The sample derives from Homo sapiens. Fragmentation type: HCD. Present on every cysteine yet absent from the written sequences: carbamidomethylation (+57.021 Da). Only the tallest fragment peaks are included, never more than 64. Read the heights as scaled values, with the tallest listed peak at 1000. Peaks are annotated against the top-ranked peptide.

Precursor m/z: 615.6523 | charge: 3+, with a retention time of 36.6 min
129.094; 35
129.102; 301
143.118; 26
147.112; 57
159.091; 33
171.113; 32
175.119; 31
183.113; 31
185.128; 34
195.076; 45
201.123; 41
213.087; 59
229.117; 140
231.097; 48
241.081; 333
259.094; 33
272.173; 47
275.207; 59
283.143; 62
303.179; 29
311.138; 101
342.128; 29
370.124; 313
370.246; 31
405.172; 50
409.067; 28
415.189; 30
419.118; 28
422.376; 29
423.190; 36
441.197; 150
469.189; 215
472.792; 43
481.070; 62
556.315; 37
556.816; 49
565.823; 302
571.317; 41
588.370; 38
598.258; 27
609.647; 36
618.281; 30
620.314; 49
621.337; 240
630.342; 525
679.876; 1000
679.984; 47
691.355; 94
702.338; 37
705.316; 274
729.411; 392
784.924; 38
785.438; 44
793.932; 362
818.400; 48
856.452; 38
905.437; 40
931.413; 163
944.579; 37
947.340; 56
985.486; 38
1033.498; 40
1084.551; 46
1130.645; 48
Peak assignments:
147.11  y(1)
275.21  y(2)
588.37  y(5)
944.58  y(8)
472.79  y(8)++
1130.65  y(10)
565.82  y(10)++
630.34  y(11)++
679.88  y(12)++
729.41  y(13)++
793.93  y(14)++
259.09  b(2)
129.10  y(1)-H2O
556.82  y(10)-H2O++
621.34  y(11)-H2O++
784.92  y(14)-H2O++
241.08  b(2)-H2O
370.12  b(3)-H2O
469.19  b(4)-H2O
231.10  a(2)
609.65  precursor-H2O+++
185.13  internal AL
201.12  internal EV-CO
229.12  internal EV
Proposed sequence: EEEVVEGEKEVEALKK - firm
Modifications: none; Calculated monoisotopic mass: 1843.9415 Da; Intensity explained: 69%; Bonds covered: 9 of 15; Species: Homo sapiens